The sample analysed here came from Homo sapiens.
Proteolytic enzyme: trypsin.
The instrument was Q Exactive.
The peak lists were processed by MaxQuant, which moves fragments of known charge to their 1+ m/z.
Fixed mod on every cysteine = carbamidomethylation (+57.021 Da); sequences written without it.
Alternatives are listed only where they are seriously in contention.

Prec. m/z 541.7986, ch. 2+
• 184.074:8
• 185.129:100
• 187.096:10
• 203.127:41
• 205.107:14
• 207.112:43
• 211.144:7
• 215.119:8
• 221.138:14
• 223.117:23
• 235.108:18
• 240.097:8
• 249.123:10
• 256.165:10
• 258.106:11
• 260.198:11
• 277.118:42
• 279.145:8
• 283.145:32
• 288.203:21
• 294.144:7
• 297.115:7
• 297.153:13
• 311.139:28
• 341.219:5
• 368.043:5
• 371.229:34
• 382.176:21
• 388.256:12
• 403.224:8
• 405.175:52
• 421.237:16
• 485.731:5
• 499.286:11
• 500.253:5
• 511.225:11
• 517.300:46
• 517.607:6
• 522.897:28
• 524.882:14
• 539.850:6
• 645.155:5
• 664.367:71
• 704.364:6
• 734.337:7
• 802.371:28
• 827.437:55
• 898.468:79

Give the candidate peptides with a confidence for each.
- ALAYFEQLK: 0.99

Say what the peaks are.
260.198 (y_2), 388.256 (y_3), 517.300 (y_4), 664.367 (y_5), 827.437 (y_6), 898.468 (y_7), 185.129 (b_2), 256.165 (b_3), 371.229 (y_3-NH3), 499.286 (y_4-H2O), 207.112 (internal-AY-CO), 235.108 (internal-AY), 249.123 (internal-FE-CO), 277.118 (internal-FE), 283.145 (internal-YF-CO), 311.139 (internal-YF), 382.176 (internal-AYF), 405.175 (internal-FEQ)

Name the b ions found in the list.
b2 and b3.

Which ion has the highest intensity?
The signal at m/z 185.129 is annotated b_2: the first 2 residues (AL), charge 1+.

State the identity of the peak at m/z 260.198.
Peak at m/z 260.198, assigned y_2: the last 2 residues (LK), charge 1+.